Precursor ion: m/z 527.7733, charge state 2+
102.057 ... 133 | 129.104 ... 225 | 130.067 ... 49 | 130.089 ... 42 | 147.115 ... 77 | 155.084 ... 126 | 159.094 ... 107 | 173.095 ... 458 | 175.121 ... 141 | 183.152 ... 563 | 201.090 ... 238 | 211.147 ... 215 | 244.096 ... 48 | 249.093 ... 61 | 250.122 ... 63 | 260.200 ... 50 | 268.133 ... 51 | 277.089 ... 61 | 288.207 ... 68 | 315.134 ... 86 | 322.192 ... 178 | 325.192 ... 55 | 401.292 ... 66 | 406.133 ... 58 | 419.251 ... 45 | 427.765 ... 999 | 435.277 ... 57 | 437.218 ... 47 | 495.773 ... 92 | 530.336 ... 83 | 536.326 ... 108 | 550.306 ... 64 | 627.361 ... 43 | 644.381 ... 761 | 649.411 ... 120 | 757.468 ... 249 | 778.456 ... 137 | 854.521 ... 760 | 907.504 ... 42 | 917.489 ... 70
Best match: M[+15.9949]EELTFLR, probability 0.90
Matched intensity: 16%
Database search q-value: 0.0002
From protein: UDP-N-acetylenolpyruvoylglucosamine reductase (murB, A0A2R8A315)
Position in protein: 202-209
Observed mass: 1053.532 Da
Residues the ladder does not order: none
Peak labels:
102.057 ... 133 "Imm-E" | 129.104 ... 225 "?" | 130.067 ... 49 "?" | 130.089 ... 42 "?" | 147.115 ... 77 "?" | 155.084 ... 126 "?" | 159.094 ... 107 "?" | 173.095 ... 458 "?" | 175.121 ... 141 "y1" | 183.152 ... 563 "?" | 201.090 ... 238 "?" | 211.147 ... 215 "?" | 244.096 ... 48 "?" | 249.093 ... 61 "a2" | 250.122 ... 63 "?" | 260.200 ... 50 "?" | 268.133 ... 51 "?" | 277.089 ... 61 "b2" | 288.207 ... 68 "y2" | 315.134 ... 86 "?" | 322.192 ... 178 "?" | 325.192 ... 55 "?" | 401.292 ... 66 "?" | 406.133 ... 58 "b3" | 419.251 ... 45 "?" | 427.765 ... 999 "?" | 435.277 ... 57 "y3" | 437.218 ... 47 "?" | 495.773 ... 92 "precursor-CH4SO^2+" | 530.336 ... 83 "?" | 536.326 ... 108 "y4" | 550.306 ... 64 "?" | 627.361 ... 43 "?" | 644.381 ... 761 "?" | 649.411 ... 120 "y5" | 757.468 ... 249 "?" | 778.456 ... 137 "y6" | 854.521 ... 760 "?" | 907.504 ... 42 "y7" | 917.489 ... 70 "?"
Apparently also in the isolation window: AEPINELLR, 2+, precursor 527.81. Ions: 201.090 [b2], 401.292 [y3], 530.336 [y4], 644.381 [y5], 757.468 [y6], 854.521 [y7]

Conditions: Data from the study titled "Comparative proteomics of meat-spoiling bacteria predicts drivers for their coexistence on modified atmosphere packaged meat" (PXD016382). Recorded for this sample: material: bacterial cells; medium: meat simulation medium; time: exponential growth phase. The protease used was trypsin. The instrument in this experiment was Q Exactive HF-X; ions were fragmented by HCD.